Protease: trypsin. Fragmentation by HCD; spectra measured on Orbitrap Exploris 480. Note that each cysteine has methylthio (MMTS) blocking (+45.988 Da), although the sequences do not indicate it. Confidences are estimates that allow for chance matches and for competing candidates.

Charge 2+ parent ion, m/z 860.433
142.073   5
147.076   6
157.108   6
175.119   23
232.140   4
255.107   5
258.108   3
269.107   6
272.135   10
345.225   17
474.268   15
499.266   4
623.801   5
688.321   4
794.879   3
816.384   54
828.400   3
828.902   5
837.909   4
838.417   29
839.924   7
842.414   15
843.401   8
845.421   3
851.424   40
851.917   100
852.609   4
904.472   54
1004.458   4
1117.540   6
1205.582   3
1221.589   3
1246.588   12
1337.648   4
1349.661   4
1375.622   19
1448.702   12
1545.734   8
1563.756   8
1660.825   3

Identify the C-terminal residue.
Arginine, symbol R.

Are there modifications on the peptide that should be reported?
No, nothing to report.

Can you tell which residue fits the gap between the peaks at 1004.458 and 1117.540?
With a residue mass of 113.084, leucine or isoleucine (L/I) matches the gap of 113.082.

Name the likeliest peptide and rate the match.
{"RDVQTTDTSIEELGR": "99%"}

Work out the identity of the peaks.
y1 175.119
y2 232.140
y3 345.225
y4 474.268
y8 904.472
y11 1221.589
y12 1349.661
y13 1448.702
y14 1563.756
b2 272.135
b4 499.266
b7 816.384
b9 1004.458
b10 1117.540
b11 1246.588
b11^2 623.801
b12 1375.622
b12^2 688.321
b14 1545.734
y1-H2O 157.108
b2-NH3 255.107
p-H2O^2 851.424
p-NH3^2 851.917

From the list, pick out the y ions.
y1, y2, y3, y4, y8, y11, y12, y13 and y14.

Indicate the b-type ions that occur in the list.
b2, b4, b7, b9, b10, b11, b12 and b14.

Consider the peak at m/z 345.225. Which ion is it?
m/z 345.225 corresponds to y3, i.e. the last 3 residues (LGR), charge 1+.

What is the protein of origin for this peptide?
Stomatin-like protein 2, mitochondrial (Stoml2, Q4FZT0), residues 335 to 349.